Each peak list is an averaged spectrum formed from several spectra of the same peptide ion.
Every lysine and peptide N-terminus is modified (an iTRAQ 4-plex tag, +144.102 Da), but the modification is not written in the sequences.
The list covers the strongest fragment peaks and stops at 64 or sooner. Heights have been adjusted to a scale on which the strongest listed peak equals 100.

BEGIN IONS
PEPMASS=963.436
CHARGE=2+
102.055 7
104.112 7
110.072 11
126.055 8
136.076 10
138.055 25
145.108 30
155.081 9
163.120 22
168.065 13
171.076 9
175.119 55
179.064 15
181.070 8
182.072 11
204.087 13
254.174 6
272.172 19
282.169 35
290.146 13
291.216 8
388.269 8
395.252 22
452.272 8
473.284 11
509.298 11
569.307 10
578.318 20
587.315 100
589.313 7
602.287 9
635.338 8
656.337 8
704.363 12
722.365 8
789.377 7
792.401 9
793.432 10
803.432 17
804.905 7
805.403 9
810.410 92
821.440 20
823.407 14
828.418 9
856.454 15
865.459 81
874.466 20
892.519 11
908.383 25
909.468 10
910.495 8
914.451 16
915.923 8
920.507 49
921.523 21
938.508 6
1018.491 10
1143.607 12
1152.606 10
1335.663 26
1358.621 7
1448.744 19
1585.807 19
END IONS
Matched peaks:
m/z 175.119: y1
m/z 290.146: y2
m/z 587.315: y5
m/z 908.383: y8
m/z 282.169: b1
m/z 395.252: b2
m/z 452.272: b3
m/z 509.298: b4
m/z 1018.491: b9
m/z 569.307: y5-H2O
m/z 656.337: y6-H3PO4
m/z 810.410: y8-H3PO4
m/z 909.468: y9-H3PO4
m/z 1152.606: y12-H3PO4
m/z 578.318: b5-H3PO4
m/z 635.338: b6-H3PO4
m/z 722.365: b7-H3PO4
m/z 821.440: b8-H3PO4
m/z 920.507: b9-H3PO4
m/z 254.174: a1
m/z 914.451: p-H3PO4++
m/z 155.081: internal-PG
m/z 110.072: imm(H)
m/z 145.108: cleaved tag
m/z 921.523: b9-H3PO4 isotope
Plausible peptides:
1. HLGGS[Phospho]GSVVPGS[Phospho]PSLDR - 90%
2. HLGGSGS[Phospho]VVPGS[Phospho]PSLDR - 5%
The fragments leave the site open.
Molecular formula: C72[13C]3H126N23[15N]O31P2

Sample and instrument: Sampled organism(s): Mus musculus. Fragmentation = HCD.